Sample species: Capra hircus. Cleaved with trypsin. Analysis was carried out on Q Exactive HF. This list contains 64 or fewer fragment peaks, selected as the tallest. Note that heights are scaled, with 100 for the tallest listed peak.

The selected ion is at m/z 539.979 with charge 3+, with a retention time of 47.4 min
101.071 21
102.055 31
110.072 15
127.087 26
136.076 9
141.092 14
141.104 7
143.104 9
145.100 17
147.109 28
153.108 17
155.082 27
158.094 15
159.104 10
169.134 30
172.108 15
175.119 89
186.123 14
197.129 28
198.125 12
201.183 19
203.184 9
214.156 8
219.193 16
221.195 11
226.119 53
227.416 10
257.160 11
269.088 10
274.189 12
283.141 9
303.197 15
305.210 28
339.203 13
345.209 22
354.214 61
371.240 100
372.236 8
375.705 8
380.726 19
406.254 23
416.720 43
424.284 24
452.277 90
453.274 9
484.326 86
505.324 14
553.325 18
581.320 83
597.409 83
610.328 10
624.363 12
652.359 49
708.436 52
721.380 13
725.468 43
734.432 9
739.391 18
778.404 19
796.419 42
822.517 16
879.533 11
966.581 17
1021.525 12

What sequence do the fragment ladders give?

Precursor (3+) at m/z 539.979: neutral mass 1616.915 Da.

The y ladder begins at 19.018 (water plus a proton) and is read from the C-terminus:
y1 175.119: +156.101 = R
y2 274.189: +99.070 = V
y3 371.240: +97.051 = P
y4 484.326: +113.086 = L/I
y5 597.409: +113.083 = L/I
y6 725.468: +128.059 = Q
y7 822.517: +97.049 = P
y8 879.533: +57.016 = G
y9 966.581: +87.048 = S
Between the last y ion and the whole peptide (MH+): 651.34 = a gap (residues unknown)

b series, reading in from the N-terminus, initial value a proton (1.007):
b1 452.277: +451.270 = F with the terminal +304.21
b2 581.320: +129.043 = E
b3 652.359: +71.039 = A
b4 739.391: +87.032 = S
b5 796.419: +57.028 = G
b7 1021.525: +225.106 = a gap that may be P + Q (this step gives no order)

Peptide: [+304.2054]-FEASGPQLLPVR | calculated mass: 1616.919 Da. The masses do not tell L from I, so that choice is not read from the ladders.

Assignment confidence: 99%
What each peak is:
ion	m/z
y(1)	175.12
y(2)	274.19
y(3)	371.24
y(3)²⁺	186.12
y(4)	484.33
y(5)	597.41
y(6)	725.47
y(7)	822.52
y(8)	879.53
y(9)	966.58
b(1)	452.28
b(2)	581.32
b(3)	652.36
b(4)	739.39
b(5)	796.42
b(7)	1021.53
y(1)-NH3	158.09
y(2)-NH3	257.16
y(3)-NH3	354.21
y(6)-NH3	708.44
b(4)-H2O	721.38
b(5)-H2O	778.40
a(1)	424.28
a(2)	553.33
a(3)	624.36
internal GP-CO	127.09
internal GP	155.08
internal PV-CO	169.13
internal PV	197.13
internal PQ-CO	198.13
internal PQ	226.12
internal GPQ	283.14
internal PQL	339.20
Imm-Q	101.07
Imm-E	102.06
whole tag	305.21